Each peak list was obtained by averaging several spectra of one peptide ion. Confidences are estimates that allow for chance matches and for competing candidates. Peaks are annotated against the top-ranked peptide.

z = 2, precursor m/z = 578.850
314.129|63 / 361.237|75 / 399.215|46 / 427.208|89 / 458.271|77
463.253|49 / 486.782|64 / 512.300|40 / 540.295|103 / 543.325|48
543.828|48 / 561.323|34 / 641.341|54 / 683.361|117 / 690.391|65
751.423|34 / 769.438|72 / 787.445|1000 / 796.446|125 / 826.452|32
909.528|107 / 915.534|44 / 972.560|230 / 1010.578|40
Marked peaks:
787.445	y7
972.560	y9
796.446	b8
683.361	b7
909.528	b9
540.295	int PSEIL
427.208	int PSEI
458.271	y8^2+
361.237	y3
769.438	y7-18
690.391	y6
486.782	y9^2+
314.129	int PSE
641.341	int PSEILT
543.828	y10^2+ isotope
543.325	y10^2+
915.534	y8
1010.578	b10
Interpretation: ALGKPSEILTK (99%)
Molecular formula: C52H93N13O16 | Monoisotopic mass: 1155.6863 Da

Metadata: The sample derives from Zea mays. Fragmentation by CID.